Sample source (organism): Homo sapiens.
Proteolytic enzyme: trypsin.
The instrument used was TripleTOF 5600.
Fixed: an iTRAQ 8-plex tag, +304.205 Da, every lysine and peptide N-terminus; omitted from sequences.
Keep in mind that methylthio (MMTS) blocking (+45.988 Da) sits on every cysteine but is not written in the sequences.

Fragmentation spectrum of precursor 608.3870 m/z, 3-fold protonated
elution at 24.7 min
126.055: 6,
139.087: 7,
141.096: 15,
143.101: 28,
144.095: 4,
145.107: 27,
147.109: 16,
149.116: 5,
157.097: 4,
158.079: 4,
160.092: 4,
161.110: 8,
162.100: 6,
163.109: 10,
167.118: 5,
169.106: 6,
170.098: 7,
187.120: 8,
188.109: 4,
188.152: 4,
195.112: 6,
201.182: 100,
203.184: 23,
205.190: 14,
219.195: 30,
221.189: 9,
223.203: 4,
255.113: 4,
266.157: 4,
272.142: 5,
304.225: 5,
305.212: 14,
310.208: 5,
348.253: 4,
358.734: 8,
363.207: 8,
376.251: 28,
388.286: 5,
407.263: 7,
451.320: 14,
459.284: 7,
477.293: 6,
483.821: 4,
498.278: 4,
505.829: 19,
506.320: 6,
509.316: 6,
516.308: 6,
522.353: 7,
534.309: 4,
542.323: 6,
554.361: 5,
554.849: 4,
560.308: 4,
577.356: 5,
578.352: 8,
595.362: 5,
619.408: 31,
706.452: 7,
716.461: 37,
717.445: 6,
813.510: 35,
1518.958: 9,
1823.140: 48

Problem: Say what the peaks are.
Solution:
451.32  y1 +K
522.35  y2 +A
619.41  y3 +P
310.21  y3(2+)
716.46  y4 +P
358.73  y4(2+)
813.51  y5 +P
407.26  y5(2+)
376.25  b1 +A
477.29  b2 +T
578.35  b3 +T
505.83  b4(2+) +K
554.36  b5(2+) +P
459.28  b2-H2O
348.25  a1
305.21  cleaved tag

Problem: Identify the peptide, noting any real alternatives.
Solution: {"ATTKPPPAK": "very high, 99%"}

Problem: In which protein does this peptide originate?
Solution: Nucleolar and coiled-body phosphoprotein 1 (NOLC1, Q14978), residues 348 to 356.

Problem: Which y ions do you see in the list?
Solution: y1, y2, y3, y4 and y5.

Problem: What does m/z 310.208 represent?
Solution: Peak m/z 310.208 -> y3(2+): the last 3 residues (PAK), charge 2+.